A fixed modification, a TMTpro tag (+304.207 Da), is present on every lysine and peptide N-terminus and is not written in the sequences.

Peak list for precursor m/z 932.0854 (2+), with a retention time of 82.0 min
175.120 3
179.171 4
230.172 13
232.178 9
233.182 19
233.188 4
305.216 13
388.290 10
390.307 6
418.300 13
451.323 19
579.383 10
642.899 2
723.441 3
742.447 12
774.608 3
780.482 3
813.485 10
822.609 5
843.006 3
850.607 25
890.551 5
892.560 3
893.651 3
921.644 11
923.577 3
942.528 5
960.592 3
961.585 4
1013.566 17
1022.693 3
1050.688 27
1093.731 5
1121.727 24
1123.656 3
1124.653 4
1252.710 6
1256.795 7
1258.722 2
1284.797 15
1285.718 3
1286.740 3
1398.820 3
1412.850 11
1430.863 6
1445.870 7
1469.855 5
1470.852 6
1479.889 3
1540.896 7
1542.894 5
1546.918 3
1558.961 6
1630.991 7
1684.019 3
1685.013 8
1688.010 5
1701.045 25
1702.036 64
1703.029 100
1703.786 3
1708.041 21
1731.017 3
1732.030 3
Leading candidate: LKAEAYQK
Posterior probability: 0.99
PTMs: only the fixed ones; Calculated monoisotopic mass: 1862.1447 Da; Error: +6.2 ppm; Backbone bonds with an ion: 7 of 7; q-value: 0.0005
Fragment matches:
intact tag	305.216
a1	390.307
b1	418.300
y1	451.323
y2	579.383
b6^2	642.899
y7^2	723.441
y3	742.447
y4	813.485
a2	822.609
b2	850.607
a3	893.651
b3	921.644
precursor-NH3^2	923.577
y5	942.528
y6	1013.566
a4	1022.693
b4	1050.688
a5	1093.731
b5	1121.727
a6	1256.795
b6	1284.797
b7	1412.850
y7	1445.870

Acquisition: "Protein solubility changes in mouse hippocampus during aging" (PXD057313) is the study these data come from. Sample origin: Mus musculus. The sample was digested using trypsin. These are HCD spectra acquired on Orbitrap Exploris 480.